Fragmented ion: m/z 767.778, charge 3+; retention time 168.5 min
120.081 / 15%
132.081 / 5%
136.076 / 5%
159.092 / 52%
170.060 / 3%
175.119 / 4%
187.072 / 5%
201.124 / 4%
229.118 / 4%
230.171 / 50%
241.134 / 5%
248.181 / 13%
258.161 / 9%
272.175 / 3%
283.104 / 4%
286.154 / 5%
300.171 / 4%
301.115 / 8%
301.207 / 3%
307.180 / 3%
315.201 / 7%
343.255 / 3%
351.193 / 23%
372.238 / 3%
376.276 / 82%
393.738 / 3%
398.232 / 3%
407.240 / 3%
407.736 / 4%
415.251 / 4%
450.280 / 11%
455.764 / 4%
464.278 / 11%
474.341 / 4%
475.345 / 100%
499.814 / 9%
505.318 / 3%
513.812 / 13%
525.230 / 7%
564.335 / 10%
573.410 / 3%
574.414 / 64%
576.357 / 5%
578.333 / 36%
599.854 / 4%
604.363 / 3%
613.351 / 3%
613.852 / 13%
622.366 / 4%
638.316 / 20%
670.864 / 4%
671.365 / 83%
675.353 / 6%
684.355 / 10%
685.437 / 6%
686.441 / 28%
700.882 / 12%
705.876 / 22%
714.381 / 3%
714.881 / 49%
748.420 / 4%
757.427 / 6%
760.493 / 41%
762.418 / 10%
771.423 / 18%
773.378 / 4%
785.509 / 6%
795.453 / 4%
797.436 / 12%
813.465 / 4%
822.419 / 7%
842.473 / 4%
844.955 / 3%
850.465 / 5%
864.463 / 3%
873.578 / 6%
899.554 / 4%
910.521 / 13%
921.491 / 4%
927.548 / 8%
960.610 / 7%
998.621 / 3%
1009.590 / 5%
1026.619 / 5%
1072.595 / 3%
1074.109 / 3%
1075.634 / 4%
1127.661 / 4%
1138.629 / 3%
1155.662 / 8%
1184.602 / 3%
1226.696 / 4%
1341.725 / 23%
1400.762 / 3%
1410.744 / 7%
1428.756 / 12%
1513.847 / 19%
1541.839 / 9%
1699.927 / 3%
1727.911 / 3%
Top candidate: (tmt)-AERDILVEADSLWVVK(tmt)
Assignment confidence: very strong, 99%
Elemental formula: C99[13C]8H175N23[15N]2O30
Monoisotopic mass: 2300.3146 Da
Share of listed intensity explained: 75%
Bond coverage: 13 of 15
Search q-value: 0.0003
Protein match: Serine/threonine-protein kinase 38 (STK38, Q15208)
Residues the ladder does not order: E2-D4
Fragment annotation:
W immonium: 159.092
internal-AD: 187.072
internal-SL: 201.124
internal-DI: 229.118
tag ion: 230.171
internal-WV-CO: 258.161
internal-LW-CO: 272.175
internal-WV: 286.154
internal-LW: 300.171
b1: 301.207
b4 2+: 351.193
y4-NH3 2+: 372.238
y1: 376.276
b5 2+: 407.736
b6-NH3 2+: 455.764
b6 2+: 464.278
y2: 475.345
b7 2+: 513.812
y3: 574.414
b8 2+: 578.333
b9 2+: 613.852
b10 2+: 671.365
b4-NH3: 684.355
b11-H2O 2+: 705.876
b11 2+: 714.881
y4: 760.493
b12-H2O 2+: 762.418
b12 2+: 771.423
b5-NH3: 797.436
b13 2+: 864.463
y5: 873.578
a6: 899.554
b6-NH3: 910.521
b6: 927.548
y6: 960.610
a7: 998.621
b7-NH3: 1009.590
b7: 1026.619
y7: 1075.634
a8: 1127.661
b8-NH3: 1138.629
b8: 1155.662
b9: 1226.696
b10: 1341.725
a11: 1400.762
b11-H2O: 1410.744
b11: 1428.756
a12: 1513.847
b12: 1541.839
a13: 1699.927
b13: 1727.911

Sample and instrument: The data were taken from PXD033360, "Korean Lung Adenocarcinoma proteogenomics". Species sampled: Homo sapiens. The sample: material: lung tissue; clinical group: never-smoker lung adenocarcinoma without EGFR or ALK alteration; extract: tryptic peptides, high-pH reversed-phase fraction, global proteome; fraction: 15. The sample was digested using trypsin. Which instrument and fragmentation? Q Exactive and HCD.